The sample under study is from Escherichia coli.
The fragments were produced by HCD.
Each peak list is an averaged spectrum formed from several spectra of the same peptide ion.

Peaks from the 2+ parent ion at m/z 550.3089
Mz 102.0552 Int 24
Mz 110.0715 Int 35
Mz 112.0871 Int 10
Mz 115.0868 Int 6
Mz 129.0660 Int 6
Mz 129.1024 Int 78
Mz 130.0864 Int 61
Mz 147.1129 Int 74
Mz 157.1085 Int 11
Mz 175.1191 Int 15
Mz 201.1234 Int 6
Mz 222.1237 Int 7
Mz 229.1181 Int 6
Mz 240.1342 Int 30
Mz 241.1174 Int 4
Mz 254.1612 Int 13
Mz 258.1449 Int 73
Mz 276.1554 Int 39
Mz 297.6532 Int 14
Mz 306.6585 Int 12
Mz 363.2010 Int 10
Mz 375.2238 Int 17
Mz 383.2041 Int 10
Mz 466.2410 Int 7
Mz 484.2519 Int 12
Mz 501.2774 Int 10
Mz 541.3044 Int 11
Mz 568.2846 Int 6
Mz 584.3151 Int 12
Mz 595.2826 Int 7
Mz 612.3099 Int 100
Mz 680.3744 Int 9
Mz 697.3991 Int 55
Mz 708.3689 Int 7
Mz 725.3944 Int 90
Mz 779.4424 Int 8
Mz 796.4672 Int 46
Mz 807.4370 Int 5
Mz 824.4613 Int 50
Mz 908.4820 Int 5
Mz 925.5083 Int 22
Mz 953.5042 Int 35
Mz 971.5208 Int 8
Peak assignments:
147.1129 y1
276.1554 y2
375.2238 y3
254.1612 b2
383.2041 b3
484.2519 b4
612.3099 b5
306.6585 b5(2+)
725.3944 b6
363.2010 b6(2+)
824.4613 b7
953.5042 b8
129.1024 y1-H2O
130.0864 y1-NH3
258.1449 y2-H2O
466.2410 b4-H2O
595.2826 b5-NH3
297.6532 b5-H2O(2+)
708.3689 b6-NH3
807.4370 b7-NH3
584.3151 a5
697.3991 a6
796.4672 a7
925.5083 a8
541.3044 p-H2O(2+)
201.1234 int. VE-CO
229.1181 int. VE
102.0552 Imm-E
112.0871 Imm-R-NH3
Hits: {"RPETQIVEK": "99%"}
Chemical formula: C47H82N14O16; Calculated monoisotopic mass: 1098.6033 Da